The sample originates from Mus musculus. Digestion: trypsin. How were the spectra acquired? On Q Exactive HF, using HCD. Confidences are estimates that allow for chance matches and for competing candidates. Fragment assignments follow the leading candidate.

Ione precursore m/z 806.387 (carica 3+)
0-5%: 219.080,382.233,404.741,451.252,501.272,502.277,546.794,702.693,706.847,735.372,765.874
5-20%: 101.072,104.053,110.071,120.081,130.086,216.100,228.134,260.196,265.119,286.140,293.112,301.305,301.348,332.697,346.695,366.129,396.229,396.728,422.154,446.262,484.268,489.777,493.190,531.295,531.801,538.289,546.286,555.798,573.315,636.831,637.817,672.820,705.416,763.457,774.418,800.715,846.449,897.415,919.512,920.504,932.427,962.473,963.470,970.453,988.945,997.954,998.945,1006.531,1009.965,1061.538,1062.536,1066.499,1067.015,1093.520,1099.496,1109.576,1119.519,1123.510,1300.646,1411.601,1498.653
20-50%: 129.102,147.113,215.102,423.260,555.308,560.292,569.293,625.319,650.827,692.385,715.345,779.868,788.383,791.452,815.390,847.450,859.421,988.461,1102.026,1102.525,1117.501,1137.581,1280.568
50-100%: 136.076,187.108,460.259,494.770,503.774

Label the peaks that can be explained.
101.07 imm(Q) | 104.05 imm(M) | 110.07 imm(H) | 129.10 y1-18 | 130.09 y1-17 | 136.08 imm(Y) | 147.11 y1 | 187.11 a2 | 215.10 b2 | 219.08 internal SM | 228.13 internal VQ | 260.20 y2 | 265.12 internal YE-28 | 286.14 b3 | 293.11 internal YE | 346.70 b6^2 | 366.13 internal YSD | 396.23 b7^2 | 422.15 internal YEE | 423.26 y3 | 451.25 b8-18^2 | 460.26 b8^2 | 493.19 internal YEEA | 494.77 b9-18^2 | 503.77 b9^2 | 538.29 y4 | 560.29 b10-18^2 | 569.29 b10^2 | 625.32 y5 | 650.83 b11^2 | 692.39 b6 | 715.35 b12^2 | 763.46 a7 | 774.42 b7-17 | 779.87 b13^2 | 788.38 y6 | 791.45 b7 | 800.72 p-17^3 | 815.39 b14^2 | 859.42 y7 | 919.51 b8 | 970.45 y8-18 | 988.46 y8 | 988.95 b17-18^2 | 997.95 b17^2 | 1009.97 y16^2 | 1066.50 y17^2 | 1093.52 y18-17^2 | 1099.50 y9-18 | 1102.03 y18^2 | 1102.53 y18^2 M+1 | 1117.50 y9 | 1137.58 b10 | 1280.57 y10 | 1300.65 b11 | 1411.60 y11 | 1498.65 y12

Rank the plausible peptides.
DVAIRHVQSMYEEAYSDYLK, near certain

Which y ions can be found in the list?
y1, y2, y3, y4, y5, y6, y7, y8, y9, y10, y11, y12, y16, y17 and y18.

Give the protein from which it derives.
Tetraspanin-2 (Tspan2, Q922J6), residues 114 to 133.

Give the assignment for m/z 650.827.
m/z 650.827 is due to b11^2, that is, the first 11 residues (DVAIRHVQSMY), charge 2+.

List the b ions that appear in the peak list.
b2, b3, b6, b7, b8, b9, b10, b11, b12, b13, b14 and b17.